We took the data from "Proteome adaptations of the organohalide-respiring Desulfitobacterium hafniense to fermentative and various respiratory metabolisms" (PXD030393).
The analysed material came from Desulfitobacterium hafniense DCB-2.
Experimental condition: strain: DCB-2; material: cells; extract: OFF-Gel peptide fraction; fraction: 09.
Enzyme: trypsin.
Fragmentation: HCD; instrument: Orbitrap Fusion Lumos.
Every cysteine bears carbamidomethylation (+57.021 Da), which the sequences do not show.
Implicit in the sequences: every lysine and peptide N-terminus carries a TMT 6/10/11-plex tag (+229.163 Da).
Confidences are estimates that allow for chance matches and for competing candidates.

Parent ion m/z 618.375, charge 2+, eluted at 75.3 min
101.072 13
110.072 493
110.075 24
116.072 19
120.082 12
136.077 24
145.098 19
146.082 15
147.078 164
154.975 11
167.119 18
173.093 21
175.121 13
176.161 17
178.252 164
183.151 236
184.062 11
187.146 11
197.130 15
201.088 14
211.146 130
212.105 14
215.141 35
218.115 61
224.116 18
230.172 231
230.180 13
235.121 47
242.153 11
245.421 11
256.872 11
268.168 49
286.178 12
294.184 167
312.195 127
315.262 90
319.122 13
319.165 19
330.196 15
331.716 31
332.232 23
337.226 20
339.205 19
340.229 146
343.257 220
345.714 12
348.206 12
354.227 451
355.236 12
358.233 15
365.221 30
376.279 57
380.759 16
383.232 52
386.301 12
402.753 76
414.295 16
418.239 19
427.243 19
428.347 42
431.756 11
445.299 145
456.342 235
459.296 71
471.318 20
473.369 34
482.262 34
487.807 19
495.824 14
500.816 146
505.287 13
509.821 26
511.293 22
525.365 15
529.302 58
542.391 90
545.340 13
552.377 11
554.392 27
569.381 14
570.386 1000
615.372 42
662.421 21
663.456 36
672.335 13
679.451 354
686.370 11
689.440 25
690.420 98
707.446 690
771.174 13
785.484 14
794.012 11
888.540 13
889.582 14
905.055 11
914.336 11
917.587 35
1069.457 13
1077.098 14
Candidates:
#1 LINHPLTAQ 99%
Modified residues: only the fixed ones | Calculated monoisotopic mass: 1234.7237 Da | Intensity explained: 80% | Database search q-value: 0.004 | Source protein: Isoleucine--tRNA ligase (ileS, B8FT35) | Residues: 822-830 | Termini: one end was not made by the enzyme | Order not fixed by the main ion series: none
Marked peaks: 570.386 b3; 707.446 b4; 110.072 imm. H; 354.227 b4^2; 679.451 a4; 183.151 internal-PL-28; 456.342 b2; 230.172 intact tag; 343.257 b1; 294.184 internal-PLT-18; 147.078 y1; 500.816 b7-18^2; 211.146 internal-PL; 312.195 internal-PLT; 690.420 b4-17; 315.262 a1; 542.391 a3; 402.753 b5^2; 459.296 b6^2; 218.115 y2; 529.302 y5; 383.232 internal-PLTA; 268.168 internal-LTA-18; 235.121 internal-HP; 428.347 a2; 215.141 internal-LT; 917.587 b6; 509.821 b7^2; 689.440 b4-18; 511.293 y5-18; 173.093 internal-TA; 319.165 y3; 145.098 internal-TA-28; 197.130 internal-LT-18; 201.088 y2-17; 545.340 b8^2; 101.072 imm. Q; 345.714 b4-17^2; 348.206 internal-HPL; 286.178 internal-LTA; 187.146 internal-LT-28; 552.377 b3-18